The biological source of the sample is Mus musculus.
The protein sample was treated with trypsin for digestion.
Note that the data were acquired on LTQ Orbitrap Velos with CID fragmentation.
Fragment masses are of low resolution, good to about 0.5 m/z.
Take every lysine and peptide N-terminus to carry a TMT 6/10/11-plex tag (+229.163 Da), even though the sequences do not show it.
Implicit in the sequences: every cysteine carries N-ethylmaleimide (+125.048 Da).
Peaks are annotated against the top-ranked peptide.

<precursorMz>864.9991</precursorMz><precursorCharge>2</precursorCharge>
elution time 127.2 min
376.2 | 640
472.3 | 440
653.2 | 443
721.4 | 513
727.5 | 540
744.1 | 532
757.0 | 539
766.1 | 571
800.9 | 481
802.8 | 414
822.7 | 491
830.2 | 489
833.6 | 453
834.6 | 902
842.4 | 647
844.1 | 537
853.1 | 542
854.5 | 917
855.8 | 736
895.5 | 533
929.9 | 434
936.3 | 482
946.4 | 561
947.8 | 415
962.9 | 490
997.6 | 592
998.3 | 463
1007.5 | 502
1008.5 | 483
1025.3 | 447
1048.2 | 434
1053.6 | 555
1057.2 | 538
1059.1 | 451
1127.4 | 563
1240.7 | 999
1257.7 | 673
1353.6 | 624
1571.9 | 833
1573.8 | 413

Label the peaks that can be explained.
y1	376.2
y6	1007.5
y8	1257.7
b2	472.3
b7	1127.4
b8	1240.7
b9	1353.6
precursor-H2O^2+	855.8

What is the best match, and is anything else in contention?
LESYFEELLK, probability 99%

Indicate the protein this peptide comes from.
Transcription intermediary factor 1-alpha (Trim24, Q64127), residues 994 to 1003.

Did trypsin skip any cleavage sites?
Missed cleavages: none.

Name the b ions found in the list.
b2, b7, b8 and b9.